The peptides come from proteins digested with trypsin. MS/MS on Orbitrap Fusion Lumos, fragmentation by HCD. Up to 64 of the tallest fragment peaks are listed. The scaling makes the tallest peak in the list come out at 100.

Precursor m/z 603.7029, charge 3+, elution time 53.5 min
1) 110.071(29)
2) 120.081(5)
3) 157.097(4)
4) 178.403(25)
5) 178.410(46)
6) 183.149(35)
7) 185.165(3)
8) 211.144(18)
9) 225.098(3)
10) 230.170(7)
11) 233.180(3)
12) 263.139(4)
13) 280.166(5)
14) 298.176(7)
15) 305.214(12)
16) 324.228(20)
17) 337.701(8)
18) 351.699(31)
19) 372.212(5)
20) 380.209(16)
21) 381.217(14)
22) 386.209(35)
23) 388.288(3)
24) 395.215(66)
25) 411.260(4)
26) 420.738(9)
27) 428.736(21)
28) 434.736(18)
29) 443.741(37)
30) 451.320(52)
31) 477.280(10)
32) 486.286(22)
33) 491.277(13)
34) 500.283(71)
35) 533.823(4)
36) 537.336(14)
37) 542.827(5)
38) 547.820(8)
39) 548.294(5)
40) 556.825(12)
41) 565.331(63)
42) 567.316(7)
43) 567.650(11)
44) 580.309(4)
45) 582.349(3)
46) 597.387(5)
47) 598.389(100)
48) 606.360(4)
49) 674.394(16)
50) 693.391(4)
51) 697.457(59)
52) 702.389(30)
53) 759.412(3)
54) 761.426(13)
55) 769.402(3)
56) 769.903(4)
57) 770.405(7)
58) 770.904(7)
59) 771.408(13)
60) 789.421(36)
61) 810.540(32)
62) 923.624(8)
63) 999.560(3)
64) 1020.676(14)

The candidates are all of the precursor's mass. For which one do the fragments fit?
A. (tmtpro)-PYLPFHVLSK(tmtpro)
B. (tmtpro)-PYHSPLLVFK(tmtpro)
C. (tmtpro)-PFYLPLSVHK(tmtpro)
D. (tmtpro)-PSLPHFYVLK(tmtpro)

Option B. Totals of matched b and y ions: 2 for A, 16 for B, 1 for C and 1 for D.

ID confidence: 99%
Peak annotations: {"y2": 598.389, "b6^2+": 500.283, "b4^2+": 395.215, "b2": 565.331, "y3": 697.457, "y1": 451.320, "b5^2+": 443.741, "b4": 789.421, "PL-CO internal": 183.149, "b4-H2O^2+": 386.209, "y4": 810.540, "b3^2+": 351.699, "b3": 702.389, "H immonium": 110.071, "PLL internal": 324.228, "b5-H2O^2+": 434.736, "PL internal": 211.144, "a3": 674.394, "a2": 537.336, "y6": 1020.676, "a4": 761.426, "b6-H2O^2+": 491.277, "b4-H2O": 771.408, "cleaved tag": 305.214, "b7^2+": 556.825, "b7-H2O^2+": 547.820, "y5": 923.624, "SPL internal": 298.176, "F immonium": 120.081, "SPL-H2O internal": 280.166, "b8^2+": 606.360, "SPLL internal": 411.260, "b6": 999.560, "HS internal": 225.098}